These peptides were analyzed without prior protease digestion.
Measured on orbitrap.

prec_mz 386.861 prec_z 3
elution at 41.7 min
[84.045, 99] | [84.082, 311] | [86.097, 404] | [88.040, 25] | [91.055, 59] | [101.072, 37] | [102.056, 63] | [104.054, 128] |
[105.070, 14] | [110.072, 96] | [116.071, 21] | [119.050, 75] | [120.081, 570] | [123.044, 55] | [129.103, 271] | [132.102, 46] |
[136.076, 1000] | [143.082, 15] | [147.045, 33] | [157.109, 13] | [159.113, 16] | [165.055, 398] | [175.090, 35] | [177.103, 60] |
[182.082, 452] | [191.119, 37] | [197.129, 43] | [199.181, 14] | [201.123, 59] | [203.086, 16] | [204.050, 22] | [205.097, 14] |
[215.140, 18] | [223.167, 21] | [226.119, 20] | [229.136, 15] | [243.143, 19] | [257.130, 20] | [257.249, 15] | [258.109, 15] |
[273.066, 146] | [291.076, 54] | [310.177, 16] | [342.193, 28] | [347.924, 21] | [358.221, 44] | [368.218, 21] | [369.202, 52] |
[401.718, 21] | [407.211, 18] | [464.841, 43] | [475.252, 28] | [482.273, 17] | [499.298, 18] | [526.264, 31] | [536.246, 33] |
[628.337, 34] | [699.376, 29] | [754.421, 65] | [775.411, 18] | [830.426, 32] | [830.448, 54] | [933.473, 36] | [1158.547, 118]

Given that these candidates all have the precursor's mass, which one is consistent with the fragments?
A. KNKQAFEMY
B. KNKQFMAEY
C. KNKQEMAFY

Answer: C
Matched b and y ions: 3 for A, 3 for B and 5 for C.

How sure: confident, 99%
Peaks accounted for: 136.076 is immonium Y, 120.081 is immonium F, 182.082 is y1, 84.082 is immonium K-NH3, 104.054 is immonium M, 84.045 is immonium E-H2O, 102.056 is immonium E, 101.072 is immonium Q, 175.090 is int(MA-CO), 628.337 is b5, 830.426 is b7, 226.119 is b2-NH3, 243.143 is b2, 499.298 is b4, 482.273 is b4-NH3, 203.086 is int(MA), 258.109 is int(QE)